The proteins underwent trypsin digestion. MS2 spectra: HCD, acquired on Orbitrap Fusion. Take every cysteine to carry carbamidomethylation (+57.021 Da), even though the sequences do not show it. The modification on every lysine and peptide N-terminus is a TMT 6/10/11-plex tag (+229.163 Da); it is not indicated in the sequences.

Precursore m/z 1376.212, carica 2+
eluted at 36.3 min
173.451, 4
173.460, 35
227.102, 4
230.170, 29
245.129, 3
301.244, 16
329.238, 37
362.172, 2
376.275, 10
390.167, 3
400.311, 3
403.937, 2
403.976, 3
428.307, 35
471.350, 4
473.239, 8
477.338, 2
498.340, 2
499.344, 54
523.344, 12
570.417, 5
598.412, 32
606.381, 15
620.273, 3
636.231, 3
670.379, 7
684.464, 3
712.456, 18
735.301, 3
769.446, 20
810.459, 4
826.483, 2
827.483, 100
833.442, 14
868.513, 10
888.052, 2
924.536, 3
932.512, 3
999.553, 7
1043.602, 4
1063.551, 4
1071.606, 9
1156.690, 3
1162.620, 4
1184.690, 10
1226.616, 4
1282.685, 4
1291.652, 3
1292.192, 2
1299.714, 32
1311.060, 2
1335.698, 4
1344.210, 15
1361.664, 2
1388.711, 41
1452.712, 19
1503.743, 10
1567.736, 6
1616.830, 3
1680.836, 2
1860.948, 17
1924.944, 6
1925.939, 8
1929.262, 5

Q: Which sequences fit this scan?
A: VVAVNDPFIDPEYMVYM[+15.9949]FK
Confidence in the match: 99%
Next best: none

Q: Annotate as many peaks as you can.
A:
227.102 int. PE
230.170 whole tag
245.129 int. PF
301.244 a1
329.238 b1
376.275 y1
390.167 int. PEY
400.311 a2
428.307 b2
471.350 a3
473.239 int. DPFI
499.344 b3
523.344 y2
570.417 a4
598.412 b4
606.381 y3-CH4SO
620.273 int. PEYMV
670.379 y3
684.464 a5
712.456 b5
769.446 y4-CH4SO
810.459 b6-NH3
827.483 b6
833.442 y4
868.513 y5-CH4SO
924.536 b7
932.512 y5
999.553 y6-CH4SO
1043.602 a8
1063.551 y6
1071.606 b8
1156.690 a9
1162.620 y7-CH4SO
1184.690 b9
1226.616 y7
1282.685 b10-NH3
1291.652 y8-CH4SO
1299.714 b10
1344.210 precursor-CH4SO++
1388.711 y9-CH4SO
1452.712 y9
1503.743 y10-CH4SO
1567.736 y10
1616.830 y11-CH4SO
1680.836 y11
1860.948 y13-CH4SO
1924.944 y13
1925.939 y13 isotope

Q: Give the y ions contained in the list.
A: y1, y2, y3, y4, y5, y6, y7, y9, y10, y11 and y13.

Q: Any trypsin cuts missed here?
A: No site was missed.

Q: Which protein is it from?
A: Glyceraldehyde-3-phosphate dehydrogenase, testis-specific (GAPDHS, O14556), residues 101 to 119.